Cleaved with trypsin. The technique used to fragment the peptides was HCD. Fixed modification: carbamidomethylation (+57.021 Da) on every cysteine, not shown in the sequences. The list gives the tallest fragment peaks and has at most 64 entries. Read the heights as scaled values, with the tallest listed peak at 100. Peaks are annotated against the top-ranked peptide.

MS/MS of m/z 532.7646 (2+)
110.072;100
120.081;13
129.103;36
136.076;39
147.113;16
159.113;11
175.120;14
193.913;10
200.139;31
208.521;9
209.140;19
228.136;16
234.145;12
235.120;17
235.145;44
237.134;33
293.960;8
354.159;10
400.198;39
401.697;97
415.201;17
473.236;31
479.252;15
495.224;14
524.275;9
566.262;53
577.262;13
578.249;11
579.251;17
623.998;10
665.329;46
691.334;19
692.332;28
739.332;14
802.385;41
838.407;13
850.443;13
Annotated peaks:
147.113 → y(1)+
234.145 → y(2)+
495.224 → y(4)+
566.262 → y(5)+
665.329 → y(6)+
802.385 → y(7)+
401.697 → y(7)++
400.198 → b(3)+
129.103 → y(1)-H2O+
235.145 → a(2)+
209.140 → internal-VH-CO
237.134 → internal-VH
110.072 → Imm-H
136.076 → Imm-Y
Candidates, best first:
  YVHVATCSK [99%]
Elemental formula: C46H73N13O14S
Precursor error: +2.4 ppm
Cleavages seen: 6 of 8
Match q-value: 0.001
Observed mass: 1063.515 Da
Order not fixed by the main ion series: Y1-V2, T6-C7